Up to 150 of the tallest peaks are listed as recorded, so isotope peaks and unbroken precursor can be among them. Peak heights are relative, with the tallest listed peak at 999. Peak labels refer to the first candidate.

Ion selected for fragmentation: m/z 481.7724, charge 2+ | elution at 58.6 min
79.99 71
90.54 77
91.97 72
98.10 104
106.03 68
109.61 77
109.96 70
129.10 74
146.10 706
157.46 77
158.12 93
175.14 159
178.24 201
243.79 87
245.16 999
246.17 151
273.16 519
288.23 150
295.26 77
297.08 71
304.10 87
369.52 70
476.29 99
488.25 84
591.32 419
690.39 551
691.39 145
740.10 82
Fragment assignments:
690.39	y6+
273.16	b3+ +KGS
245.16	a3+
246.17	a3+ iso1
691.39	y6+ iso1
Top hit: KGSAQTSKR [0.60]

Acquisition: In terms of species, the sample is from Prevotella intermedia ATCC 25611 = DSM 20706. Experimental condition: strain: ATCC 25611. The proteins had been digested by trypsin. The spectra were recorded on Orbitrap Fusion Lumos.